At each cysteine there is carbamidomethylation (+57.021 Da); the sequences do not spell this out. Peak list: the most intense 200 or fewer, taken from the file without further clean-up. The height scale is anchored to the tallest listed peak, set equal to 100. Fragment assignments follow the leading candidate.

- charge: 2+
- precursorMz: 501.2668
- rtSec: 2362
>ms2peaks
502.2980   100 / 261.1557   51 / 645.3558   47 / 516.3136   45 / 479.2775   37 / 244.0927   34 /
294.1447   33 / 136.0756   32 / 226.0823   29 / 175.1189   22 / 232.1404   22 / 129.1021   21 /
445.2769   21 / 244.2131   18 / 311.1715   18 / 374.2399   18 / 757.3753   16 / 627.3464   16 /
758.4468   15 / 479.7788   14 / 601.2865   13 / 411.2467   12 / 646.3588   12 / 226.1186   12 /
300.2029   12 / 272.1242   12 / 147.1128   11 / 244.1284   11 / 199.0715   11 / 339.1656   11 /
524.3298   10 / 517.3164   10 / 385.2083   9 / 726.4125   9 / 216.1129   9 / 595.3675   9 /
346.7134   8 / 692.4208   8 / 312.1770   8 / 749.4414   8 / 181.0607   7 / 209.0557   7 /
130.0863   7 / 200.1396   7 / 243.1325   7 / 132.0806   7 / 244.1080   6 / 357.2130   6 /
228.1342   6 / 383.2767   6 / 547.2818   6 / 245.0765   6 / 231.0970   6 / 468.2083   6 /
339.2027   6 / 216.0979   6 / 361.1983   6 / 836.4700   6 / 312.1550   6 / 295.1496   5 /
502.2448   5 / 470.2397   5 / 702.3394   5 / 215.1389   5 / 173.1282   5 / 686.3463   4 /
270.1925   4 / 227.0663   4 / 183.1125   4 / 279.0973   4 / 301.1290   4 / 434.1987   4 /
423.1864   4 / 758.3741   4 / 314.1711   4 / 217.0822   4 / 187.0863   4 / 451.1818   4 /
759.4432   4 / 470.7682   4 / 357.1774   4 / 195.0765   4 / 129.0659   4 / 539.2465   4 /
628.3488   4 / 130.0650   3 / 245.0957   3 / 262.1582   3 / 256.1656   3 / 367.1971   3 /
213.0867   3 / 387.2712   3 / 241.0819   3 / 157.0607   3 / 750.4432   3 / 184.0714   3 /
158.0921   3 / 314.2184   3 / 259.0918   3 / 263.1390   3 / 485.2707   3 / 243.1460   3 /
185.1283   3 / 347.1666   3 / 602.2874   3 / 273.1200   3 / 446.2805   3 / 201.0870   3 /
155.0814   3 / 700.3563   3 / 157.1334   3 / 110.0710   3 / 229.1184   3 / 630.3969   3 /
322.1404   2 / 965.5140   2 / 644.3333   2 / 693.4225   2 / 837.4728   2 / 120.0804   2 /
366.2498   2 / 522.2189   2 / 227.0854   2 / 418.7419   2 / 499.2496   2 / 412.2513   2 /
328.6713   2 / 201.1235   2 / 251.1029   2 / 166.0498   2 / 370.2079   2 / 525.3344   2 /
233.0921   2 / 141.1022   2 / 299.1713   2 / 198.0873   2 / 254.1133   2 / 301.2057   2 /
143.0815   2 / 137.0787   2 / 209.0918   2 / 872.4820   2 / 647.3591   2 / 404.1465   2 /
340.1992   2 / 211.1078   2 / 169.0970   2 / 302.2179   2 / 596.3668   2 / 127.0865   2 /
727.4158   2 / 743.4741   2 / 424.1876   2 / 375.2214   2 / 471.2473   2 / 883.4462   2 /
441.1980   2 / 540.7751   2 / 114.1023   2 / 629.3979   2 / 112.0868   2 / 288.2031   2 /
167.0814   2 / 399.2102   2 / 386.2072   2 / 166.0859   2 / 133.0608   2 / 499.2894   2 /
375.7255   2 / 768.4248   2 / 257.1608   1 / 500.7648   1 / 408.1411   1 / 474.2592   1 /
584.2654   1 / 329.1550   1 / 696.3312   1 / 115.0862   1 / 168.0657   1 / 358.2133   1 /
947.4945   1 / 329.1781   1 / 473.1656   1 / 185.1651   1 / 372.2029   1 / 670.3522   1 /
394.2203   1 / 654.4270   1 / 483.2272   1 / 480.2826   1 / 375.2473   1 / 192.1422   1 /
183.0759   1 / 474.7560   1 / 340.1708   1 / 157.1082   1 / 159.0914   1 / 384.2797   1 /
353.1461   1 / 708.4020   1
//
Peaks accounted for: 147.11: y1; 261.16: y2; 374.24: y3; 445.28: y4; 516.31: y5; 645.36: y6; 758.45: y7; 872.48: y8; 244.09: b2; 357.18: b3; 129.10: y1-18; 130.09: y1-17; 243.15: y2-18; 244.13: y2-17; 357.21: y3-17; 499.29: y5-17; 627.35: y6-18; 226.08: b2-18; 227.07: b2-17; 339.17: b3-18; 468.21: b4-18; 539.25: b5-18; 216.10: a2; 329.18: a3; 254.11: internal EAA-18; 256.17: internal AAI; 272.12: internal EAA; 299.17: internal AIN; 314.17: internal IEA; 370.21: internal AAIN; 385.21: internal IEAA; 227.09: b2-18 M+1; 262.16: y2 M+1; 340.17: b3-18 M+1; 358.21: y3-17 M+1; 446.28: y4 M+1; 517.32: y5 M+1; 628.35: y6-18 M+1; 646.36: y6 M+1; 647.36: y6 M+2; 759.44: y7 M+1
Assignment: ENIEAAINK
Estimated confidence: secure, 99%
Error: +0.1 ppm | Intensity explained: 35% | Bond coverage: 8 of 8 | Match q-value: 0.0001 | Protein's organism: Entamoeba histolytica | Order not fixed by the main ion series: none
Apparently also in the isolation window: EEYDESGPAIVHR [z=3] - 175.12: y1; 259.09: b2; 312.18: y2; 411.25: y3; 524.33: y4; 595.37: y5; 692.42: y6; 749.44: y7; 836.47: y8; 965.51: y9

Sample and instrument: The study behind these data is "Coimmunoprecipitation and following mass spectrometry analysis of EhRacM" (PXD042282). The sample comes from Entamoeba histolytica HM-1:IMSS. The sample: strain: HM-1:IMSS; material: trophozoites; genotype: empty vector (pEhEx-HA mock); treatment: DSP crosslinking; medium: BIS medium; extract: anti-HA co-immunoprecipitation eluate. The digesting enzyme was trypsin. These spectra were measured on Orbitrap Fusion Lumos.